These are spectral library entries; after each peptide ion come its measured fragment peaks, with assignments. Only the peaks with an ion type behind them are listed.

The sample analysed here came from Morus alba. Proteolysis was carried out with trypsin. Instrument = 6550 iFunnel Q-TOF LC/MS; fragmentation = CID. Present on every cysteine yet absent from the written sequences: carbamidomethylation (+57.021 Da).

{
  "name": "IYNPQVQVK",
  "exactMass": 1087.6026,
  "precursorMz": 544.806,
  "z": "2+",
  "masses": [70.066,84.043,86.096,87.054,87.098,136.074,147.112,198.121,212.100,226.117,249.159,277.152,349.714,391.200,584.341,698.415,812.458,975.544],
  "heights": [926,1907,10000,3198,1384,2832,1055,784,825,1127,7427,8511,2803,3501,1172,9995,8750,2144],
  "ion": ["imm(P)","imm(Q-NH3)","imm(L/I)","imm(N)","imm(L/I) isotope","imm(Y)","y1","int(PQ-CO)","int(NP)","int(PQ)","a2","b2","y6^2","b3","y5-NH3","y6","y7","y8"]
}
Probability: 0.85